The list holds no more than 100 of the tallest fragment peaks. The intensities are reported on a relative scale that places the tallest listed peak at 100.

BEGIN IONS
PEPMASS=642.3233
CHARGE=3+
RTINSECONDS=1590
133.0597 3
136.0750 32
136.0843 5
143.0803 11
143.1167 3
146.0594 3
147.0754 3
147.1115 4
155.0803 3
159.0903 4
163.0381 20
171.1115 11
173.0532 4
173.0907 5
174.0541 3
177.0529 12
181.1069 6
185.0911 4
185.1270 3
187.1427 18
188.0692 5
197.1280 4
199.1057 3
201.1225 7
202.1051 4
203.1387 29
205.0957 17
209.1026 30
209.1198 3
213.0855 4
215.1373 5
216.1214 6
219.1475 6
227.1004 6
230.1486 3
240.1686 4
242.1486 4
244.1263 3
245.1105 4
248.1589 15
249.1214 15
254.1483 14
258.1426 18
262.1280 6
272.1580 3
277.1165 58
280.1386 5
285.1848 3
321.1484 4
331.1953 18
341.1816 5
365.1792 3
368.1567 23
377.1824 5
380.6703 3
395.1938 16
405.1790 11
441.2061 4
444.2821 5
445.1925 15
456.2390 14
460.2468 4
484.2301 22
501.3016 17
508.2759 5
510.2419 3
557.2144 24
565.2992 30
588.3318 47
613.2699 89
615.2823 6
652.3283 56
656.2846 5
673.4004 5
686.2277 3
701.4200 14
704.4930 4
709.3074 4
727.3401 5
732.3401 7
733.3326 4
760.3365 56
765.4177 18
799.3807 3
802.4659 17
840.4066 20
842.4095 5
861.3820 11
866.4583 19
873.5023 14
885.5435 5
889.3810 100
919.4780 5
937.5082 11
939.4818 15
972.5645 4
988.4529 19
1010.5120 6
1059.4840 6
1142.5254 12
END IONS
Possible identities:
  HAAGFEFEVATISGLM(ox)TK | confident, 99%
PTMs: oxidation on M16
Theoretical neutral mass: 1923.9400 Da
Share of listed intensity explained: 72%
Bond coverage: 15 of 17
Ion assignments: int AA 143.0803 | int VA-CO 143.1167 | y_1 147.1115 | int AT-H2O 155.0803 | int VA 171.1115 | int AT 173.0907 | a_2 181.1069 | int TI-CO 187.1427 | int TI-H2O 197.1280 | int IS 201.1225 | int GF 205.0957 | b_2 209.1026 | int TI 215.1373 | y_2-H2O 230.1486 | y_2 248.1589 | int FE-CO 249.1214 | int VAT-H2O 254.1483 | int ISG 258.1426 | b_3-H2O 262.1280 | int VAT 272.1580 | int FE 277.1165 | b_3 280.1386 | y_3-CH4SO 331.1953 | y_3-H2O 377.1824 | b_7 2+ 380.6703 | y_3 395.1938 | int SGLM(ox) 405.1790 | y_4-CH4SO 444.2821 | b_8 2+ 445.1925 | y_9-H2O 2+ 460.2468 | b_5 484.2301 | y_5-CH4SO 501.3016 | y_4 508.2759 | y_5 565.2992 | y_6-CH4SO 588.3318 | b_6 613.2699 | y_6 652.3283 | y_7-CH4SO 701.4200 | a_7 732.3401 | b_7 760.3365 | y_7 765.4177 | y_8-CH4SO 802.4659 | a_8 861.3820 | y_8 866.4583 | y_9-CH4SO 873.5023 | b_8 889.3810 | y_9-H2O 919.4780 | y_9 937.5082 | y_10-CH4SO 972.5645 | b_9 988.4529 | b_10 1059.4840 | b_11-H2O 1142.5254

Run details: Proteins were proteolysed with trypsin. How were the ions fragmented? By HCD.